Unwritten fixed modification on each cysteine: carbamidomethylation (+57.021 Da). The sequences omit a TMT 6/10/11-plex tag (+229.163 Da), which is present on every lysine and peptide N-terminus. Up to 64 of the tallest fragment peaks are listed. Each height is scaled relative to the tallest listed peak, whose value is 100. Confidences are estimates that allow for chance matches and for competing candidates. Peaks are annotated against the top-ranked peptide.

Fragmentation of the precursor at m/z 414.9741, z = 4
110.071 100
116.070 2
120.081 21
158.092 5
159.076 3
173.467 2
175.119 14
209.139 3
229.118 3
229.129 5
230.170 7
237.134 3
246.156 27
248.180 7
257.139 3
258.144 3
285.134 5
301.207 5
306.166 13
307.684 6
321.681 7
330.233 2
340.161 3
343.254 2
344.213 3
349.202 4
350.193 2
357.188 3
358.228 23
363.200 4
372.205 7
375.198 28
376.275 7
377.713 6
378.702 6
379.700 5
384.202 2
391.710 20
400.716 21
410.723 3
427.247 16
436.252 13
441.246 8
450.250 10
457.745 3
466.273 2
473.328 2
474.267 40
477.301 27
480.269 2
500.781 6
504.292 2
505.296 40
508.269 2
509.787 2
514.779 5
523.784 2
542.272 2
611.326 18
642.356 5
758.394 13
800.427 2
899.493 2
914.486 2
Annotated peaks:
m/z 110.07: H immonium
m/z 120.08: F immonium
m/z 158.09: y1-NH3
m/z 159.08: TG internal
m/z 175.12: y1
m/z 209.14: HV-CO internal
m/z 229.12: VE internal
m/z 229.13: y2-NH3
m/z 230.17: cleaved tag
m/z 237.13: HV internal
m/z 246.16: y2
m/z 257.14: FH-CO internal
m/z 258.14: TGV internal
m/z 285.13: FH internal
m/z 301.21: b1
m/z 306.17: y5(2+)
m/z 321.68: b4(2+)
m/z 330.23: a2
m/z 357.19: y3-H2O
m/z 358.23: b2
m/z 363.20: b5-H2O(2+)
m/z 372.21: b5(2+)
m/z 375.20: y3
m/z 379.70: y6(2+)
m/z 384.20: VFH internal
m/z 391.71: b6-H2O(2+)
m/z 400.72: b6(2+)
m/z 410.72: prec-NH3(4+)
m/z 441.25: b7-H2O(2+)
m/z 450.25: b7(2+)
m/z 457.75: y8(2+)
m/z 474.27: y4
m/z 477.30: a3
m/z 505.30: b3
m/z 508.27: y9(2+)
m/z 514.78: b8-H2O(2+)
m/z 523.78: b8(2+)
m/z 611.33: y5
m/z 642.36: b4
m/z 758.39: y6
m/z 800.43: b6
m/z 899.49: b7
m/z 914.49: y8
Best candidate: AGFHTGVFHVEAR
Confidence in the match: 99%
Not ruled out: none
Theoretical neutral mass: 1655.8735 Da
Matched intensity: 84%
Bonds covered: 12 of 12
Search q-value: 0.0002
From protein: ATP-grasp domain-containing protein (CTHT_0064190, G0SEL7)
Location: 518-530
Protein's organism: Chaetomium thermophilum
Observed mass: 1655.867 Da
Order taken from the database: none

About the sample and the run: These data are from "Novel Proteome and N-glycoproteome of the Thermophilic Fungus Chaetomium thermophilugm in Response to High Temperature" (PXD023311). The sample was obtained from Thermochaetoides thermophila. The protease here was trypsin. The peptide ions were fragmented by HCD; the mass spectrometer was Q Exactive Plus.